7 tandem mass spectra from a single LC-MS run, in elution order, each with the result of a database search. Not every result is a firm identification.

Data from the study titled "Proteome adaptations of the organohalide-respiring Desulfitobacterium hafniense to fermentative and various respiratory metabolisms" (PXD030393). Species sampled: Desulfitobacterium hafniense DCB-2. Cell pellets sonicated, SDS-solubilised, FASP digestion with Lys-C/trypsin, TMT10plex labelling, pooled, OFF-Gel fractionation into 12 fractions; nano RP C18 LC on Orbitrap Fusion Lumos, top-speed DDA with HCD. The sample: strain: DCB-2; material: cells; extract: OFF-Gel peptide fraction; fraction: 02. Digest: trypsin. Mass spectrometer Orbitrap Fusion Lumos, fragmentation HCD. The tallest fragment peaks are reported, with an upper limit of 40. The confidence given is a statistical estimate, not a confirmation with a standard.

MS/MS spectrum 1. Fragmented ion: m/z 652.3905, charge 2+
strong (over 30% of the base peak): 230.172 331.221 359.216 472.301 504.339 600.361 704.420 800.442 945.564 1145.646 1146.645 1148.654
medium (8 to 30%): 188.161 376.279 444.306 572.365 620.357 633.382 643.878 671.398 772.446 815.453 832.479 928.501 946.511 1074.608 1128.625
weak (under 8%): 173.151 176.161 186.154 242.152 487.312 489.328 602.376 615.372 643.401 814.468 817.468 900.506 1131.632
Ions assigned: y1 376.28, y2 504.34, y3 633.38, y4 704.42, y5 832.48, y6 945.56, b1 359.22, b2 472.30, b3 600.36, b4 671.40, b5 800.44, b6 928.50, y2-NH3 487.31, y3-H2O 615.37, y5-H2O 814.47, y5-NH3 815.45, a1 331.22, a2 444.31, a3 572.37, a4 643.40, a5 772.45, a6 900.51, prec-NH3++ 643.88, internal LQ 242.15, tag ion 230.17
Match: [+229.1629]-ELQAEQK[+229.1629], high
Modifications: a TMT 6/10/11-plex tag on the N-terminus and a TMT 6/10/11-plex tag on K7 | Explained intensity: 70% | Bond coverage: 6 of 6

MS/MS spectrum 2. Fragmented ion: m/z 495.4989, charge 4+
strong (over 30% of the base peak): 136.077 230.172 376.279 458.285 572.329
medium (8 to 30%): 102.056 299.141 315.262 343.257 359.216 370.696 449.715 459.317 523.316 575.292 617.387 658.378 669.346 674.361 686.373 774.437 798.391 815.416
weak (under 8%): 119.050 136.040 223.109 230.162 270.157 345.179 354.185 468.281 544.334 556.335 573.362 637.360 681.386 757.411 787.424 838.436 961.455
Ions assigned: y1 376.28, y2 523.32, y3 637.36, y5 838.44, b1 343.26, b2 458.29, b3 572.33, b4 686.37, b5 815.42, y2-CH4SO 459.32, y3-CH4SO 573.36, y5-CH4SO 774.44, b4-NH3 669.35, b5-NH3 798.39, b6-NH3 961.46, a1 315.26, a3 544.33, a4 658.38, a5 787.42, immonium E 102.06, immonium Y 136.08, tag ion 230.17
Match: [+229.1629]-IDNNEYYSNNM[+15.9949]K[+229.1629], high
Modifications: a TMT 6/10/11-plex tag on the N-terminus, oxidation on M11 and a TMT 6/10/11-plex tag on K12 | Explained intensity: 73% | Bond coverage: 9 of 11

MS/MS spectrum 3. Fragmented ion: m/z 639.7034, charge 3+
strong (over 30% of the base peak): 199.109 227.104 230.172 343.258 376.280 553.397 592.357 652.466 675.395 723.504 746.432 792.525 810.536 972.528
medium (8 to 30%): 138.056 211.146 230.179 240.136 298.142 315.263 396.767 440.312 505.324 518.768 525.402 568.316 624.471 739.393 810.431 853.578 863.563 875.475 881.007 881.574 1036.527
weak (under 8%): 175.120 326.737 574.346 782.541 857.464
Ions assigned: y1 376.28, y2 505.32, y3 592.36, y4 739.39, y5 810.43, y7 1036.53, y7++ 518.77, b1 343.26, b2 440.31, b3 553.40, b4 652.47, b5 723.50, b6 810.54, b7 881.57, y3-H2O 574.35, y4-CH4SO 675.40, y5-CH4SO 746.43, y6-CH4SO 875.48, y7-CH4SO 972.53, b6-H2O 792.53, b7-H2O 863.56, a1 315.26, a3 525.40, a4 624.47, a6 782.54, a7 853.58, internal PE-CO 199.11, internal PL 211.15, internal PE 227.10, internal APE 298.14, tag ion 230.17
Match: [+229.1629]-LPLVASAPEAM[+15.9949]SEK[+229.1629], high
Modifications: a TMT 6/10/11-plex tag on the N-terminus, oxidation on M11 and a TMT 6/10/11-plex tag on K14 | Explained intensity: 92% | Bond coverage: 12 of 13

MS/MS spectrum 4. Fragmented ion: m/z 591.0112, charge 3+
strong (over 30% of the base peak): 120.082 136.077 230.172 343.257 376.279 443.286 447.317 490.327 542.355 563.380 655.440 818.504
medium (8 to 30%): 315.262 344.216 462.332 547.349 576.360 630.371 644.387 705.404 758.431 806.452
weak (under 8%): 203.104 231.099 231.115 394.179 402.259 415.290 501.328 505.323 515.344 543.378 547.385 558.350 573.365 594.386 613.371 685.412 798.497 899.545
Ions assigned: y1 376.28, y2 447.32, y3 576.36, y4 705.40, y5 806.45, b1 344.22, b2 443.29, b3 542.36, b4 655.44, b5 818.50, y3-H2O 558.35, a2 415.29, internal TE-CO 203.10, internal TE 231.10, immonium F 120.08, immonium Y 136.08, tag ion 230.17
Match: [+229.1629]-NVVIYFTEEAK[+229.1629], high
Modifications: a TMT 6/10/11-plex tag on the N-terminus and a TMT 6/10/11-plex tag on K11 | Explained intensity: 57% | Bond coverage: 10 of 10

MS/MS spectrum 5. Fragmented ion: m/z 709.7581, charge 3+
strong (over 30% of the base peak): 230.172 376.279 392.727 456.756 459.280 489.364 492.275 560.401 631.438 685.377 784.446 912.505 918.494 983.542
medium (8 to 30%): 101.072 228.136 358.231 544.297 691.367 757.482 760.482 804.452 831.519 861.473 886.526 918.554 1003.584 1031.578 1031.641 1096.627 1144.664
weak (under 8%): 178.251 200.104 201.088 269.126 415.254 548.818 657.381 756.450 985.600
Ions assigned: y1 376.28, y2 489.36, y3 560.40, y4 631.44, y5 760.48, y6 831.52, y7 918.55, y8 1031.64, b1 358.23, b2 459.28, b4 685.38, b5 784.45, b6 912.51, b7 983.54, b8 1096.63, a4 657.38, a5 756.45, internal QA 200.10, internal AE 201.09, internal VQ 228.14, immonium Q 101.07, tag ion 230.17
Match: [+229.1629]-QTPEVQAILSAEAAIK[+229.1629], high
Modifications: a TMT 6/10/11-plex tag on the N-terminus and a TMT 6/10/11-plex tag on K16 | Explained intensity: 67% | Bond coverage: 14 of 15

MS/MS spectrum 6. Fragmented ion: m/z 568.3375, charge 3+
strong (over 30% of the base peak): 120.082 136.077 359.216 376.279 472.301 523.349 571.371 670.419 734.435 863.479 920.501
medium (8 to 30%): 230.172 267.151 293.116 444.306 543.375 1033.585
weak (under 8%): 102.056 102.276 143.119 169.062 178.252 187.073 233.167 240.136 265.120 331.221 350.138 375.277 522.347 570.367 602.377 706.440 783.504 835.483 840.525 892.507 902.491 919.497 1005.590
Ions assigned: y1 376.28, y2 523.35, y3 670.42, y4 783.50, y5 840.53, b1 359.22, b2 472.30, b3 571.37, b4 734.44, b5 863.48, b6 920.50, b7 1033.59, b6-H2O 902.49, a1 331.22, a2 444.31, a3 543.38, a4 706.44, a5 835.48, a6 892.51, a7 1005.59, internal EG-H2O 169.06, internal EG 187.07, internal YE-CO 265.12, internal YE 293.12, internal YEG 350.14, immonium E 102.06, immonium F 120.08, immonium Y 136.08, tag ion 230.17
Match: [+229.1629]-EIVYEGIFFK[+229.1629], high
Modifications: a TMT 6/10/11-plex tag on the N-terminus and a TMT 6/10/11-plex tag on K10 | Explained intensity: 95% | Bond coverage: 9 of 9

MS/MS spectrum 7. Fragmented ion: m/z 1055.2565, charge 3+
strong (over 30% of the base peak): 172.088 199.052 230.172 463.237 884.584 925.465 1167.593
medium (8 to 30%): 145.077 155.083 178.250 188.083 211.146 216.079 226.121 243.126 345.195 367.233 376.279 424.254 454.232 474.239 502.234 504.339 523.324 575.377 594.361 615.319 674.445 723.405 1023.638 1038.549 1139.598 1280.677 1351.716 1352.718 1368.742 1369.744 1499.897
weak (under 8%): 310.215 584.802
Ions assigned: y9 1023.64, tag ion 230.17
Match: [+229.1629]-NNILSQAAQAM[+15.9949]LAQANQQPQGVLQLLR, low